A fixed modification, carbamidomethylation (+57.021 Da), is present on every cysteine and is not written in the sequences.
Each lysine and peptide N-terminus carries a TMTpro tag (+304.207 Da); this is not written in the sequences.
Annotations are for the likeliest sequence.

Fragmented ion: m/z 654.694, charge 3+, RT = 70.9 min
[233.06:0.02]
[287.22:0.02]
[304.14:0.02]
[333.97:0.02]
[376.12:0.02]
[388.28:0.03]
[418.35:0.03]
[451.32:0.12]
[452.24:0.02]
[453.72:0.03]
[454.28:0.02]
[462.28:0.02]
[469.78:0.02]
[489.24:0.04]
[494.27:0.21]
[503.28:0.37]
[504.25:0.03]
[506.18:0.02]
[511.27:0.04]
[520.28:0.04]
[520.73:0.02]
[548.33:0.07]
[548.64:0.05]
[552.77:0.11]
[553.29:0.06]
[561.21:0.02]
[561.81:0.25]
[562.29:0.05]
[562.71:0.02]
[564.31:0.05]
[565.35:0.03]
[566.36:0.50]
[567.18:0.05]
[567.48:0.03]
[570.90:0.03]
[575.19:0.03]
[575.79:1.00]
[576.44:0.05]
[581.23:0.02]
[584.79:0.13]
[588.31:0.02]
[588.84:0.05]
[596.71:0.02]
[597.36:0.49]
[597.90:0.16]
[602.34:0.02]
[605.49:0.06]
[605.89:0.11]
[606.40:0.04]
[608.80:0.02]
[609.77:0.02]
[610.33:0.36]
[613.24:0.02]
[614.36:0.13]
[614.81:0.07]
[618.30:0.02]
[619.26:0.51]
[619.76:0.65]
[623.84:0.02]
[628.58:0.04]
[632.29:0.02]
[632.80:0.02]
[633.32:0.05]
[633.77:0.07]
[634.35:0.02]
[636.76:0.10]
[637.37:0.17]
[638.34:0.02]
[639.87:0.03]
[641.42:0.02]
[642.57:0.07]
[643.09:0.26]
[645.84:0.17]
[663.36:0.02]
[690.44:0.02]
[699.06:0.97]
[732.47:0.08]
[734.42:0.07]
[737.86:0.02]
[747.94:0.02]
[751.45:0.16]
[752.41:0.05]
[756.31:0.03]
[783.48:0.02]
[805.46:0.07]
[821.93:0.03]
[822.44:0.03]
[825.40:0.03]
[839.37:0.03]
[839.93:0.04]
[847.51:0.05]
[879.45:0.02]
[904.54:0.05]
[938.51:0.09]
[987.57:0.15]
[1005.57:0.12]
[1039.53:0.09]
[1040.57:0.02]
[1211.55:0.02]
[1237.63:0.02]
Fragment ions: b10^2+ at 699.06; y2 at 566.36; b2 at 597.36; b7-18^2+ at 561.81; y3 at 637.37; y4 at 751.45; y1 at 451.32; b6 at 1039.53; b5 at 938.51; y2-18 at 548.33; y4-17 at 734.42; y5-17 at 805.46; y2 isotope at 567.18; y4 isotope at 752.41; b6^2+ at 520.28; y5 at 822.44; b4 at 825.40; b7^2+ at 570.90; y6^2+ at 462.28; b6 isotope at 1040.57; y3 isotope at 638.34; y1 isotope at 452.24; b9^2+ at 663.36
First choice: YEIDLTTANADK, very strong, 99%
Modifications: only the fixed ones
Calculated mass: 1961.0603 Da
Backbone bonds with an ion: 9 of 11
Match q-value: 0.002
Neutral mass: 1961.060 Da
Termini: one end was not made by the enzyme
Residues whose order the peaks leave open: Y1-E2, I3-D4

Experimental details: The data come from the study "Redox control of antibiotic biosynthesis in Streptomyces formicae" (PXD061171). The sample derives from Streptomyces formicae. Experimental condition: material: whole-cell biomass; medium: SFM agar; time: 5 days growth. Peptides were generated by digestion with trypsin. The spectra come from Orbitrap Eclipse, and fragmentation was by CID. MS2 resolution: low (0.5 m/z tolerance).